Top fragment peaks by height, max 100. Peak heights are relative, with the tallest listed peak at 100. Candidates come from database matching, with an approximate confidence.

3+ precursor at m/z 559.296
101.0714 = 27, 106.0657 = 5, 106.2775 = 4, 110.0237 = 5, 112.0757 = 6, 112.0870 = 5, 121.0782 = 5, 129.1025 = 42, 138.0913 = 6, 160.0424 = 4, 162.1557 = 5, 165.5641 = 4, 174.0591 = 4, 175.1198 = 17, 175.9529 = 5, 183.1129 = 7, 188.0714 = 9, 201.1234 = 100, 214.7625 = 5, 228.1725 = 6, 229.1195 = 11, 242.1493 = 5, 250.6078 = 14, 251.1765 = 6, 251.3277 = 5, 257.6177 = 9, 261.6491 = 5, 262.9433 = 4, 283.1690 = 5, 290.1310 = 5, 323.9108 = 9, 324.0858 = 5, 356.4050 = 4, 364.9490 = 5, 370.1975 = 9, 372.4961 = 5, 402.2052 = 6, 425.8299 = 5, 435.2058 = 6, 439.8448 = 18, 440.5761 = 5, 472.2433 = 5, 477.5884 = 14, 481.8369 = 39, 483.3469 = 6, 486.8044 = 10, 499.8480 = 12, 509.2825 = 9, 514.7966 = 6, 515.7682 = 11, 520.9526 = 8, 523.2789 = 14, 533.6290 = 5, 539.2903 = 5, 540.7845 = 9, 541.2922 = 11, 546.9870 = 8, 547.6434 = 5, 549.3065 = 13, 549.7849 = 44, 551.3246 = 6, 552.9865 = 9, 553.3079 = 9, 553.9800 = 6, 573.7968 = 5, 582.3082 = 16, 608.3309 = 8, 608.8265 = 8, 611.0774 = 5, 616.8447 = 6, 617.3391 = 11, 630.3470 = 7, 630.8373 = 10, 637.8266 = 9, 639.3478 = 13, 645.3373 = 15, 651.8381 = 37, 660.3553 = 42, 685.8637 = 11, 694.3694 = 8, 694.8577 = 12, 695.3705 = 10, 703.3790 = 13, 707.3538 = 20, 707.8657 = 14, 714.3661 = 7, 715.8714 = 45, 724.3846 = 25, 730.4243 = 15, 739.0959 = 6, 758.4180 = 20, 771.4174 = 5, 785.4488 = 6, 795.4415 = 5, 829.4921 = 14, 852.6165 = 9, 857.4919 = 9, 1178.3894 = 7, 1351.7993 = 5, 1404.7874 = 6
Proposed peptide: DLQSMEQIRRIMR
Conf.: confident
Modifications: none; Formula: C68H122N24O21S2; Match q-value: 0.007; Measured neutral mass: 1674.866 Da; Residues whose order the peaks leave open: Q7-I11
Assigned peaks: 175.1198 y1, 486.8044 y7++, 551.3246 y8++, 616.8447 y9++, 660.3553 y10++, 440.5761 y10+++, 724.3846 y11++, 520.9526 y12+++, 229.1195 b2, 685.8637 b11++, 608.3309 y9-NH3++, 651.8381 y10-NH3++, 715.8714 y11-NH3++, 201.1234 a2, 101.0714 imm Q, 112.0870 imm R-NH3

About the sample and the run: The sample analysed here came from Homo sapiens. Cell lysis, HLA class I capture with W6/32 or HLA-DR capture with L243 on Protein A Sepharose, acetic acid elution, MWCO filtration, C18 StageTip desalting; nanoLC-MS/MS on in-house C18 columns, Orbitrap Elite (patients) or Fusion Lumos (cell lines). Sample details: material: peripheral blood mononuclear cells; clinical group: acute myeloid leukemia; extract: HLA-bound peptides (immunoprecipitation). Keep in mind that nobody digested this sample with a protease before measuring it. Method used for fragmentation: HCD.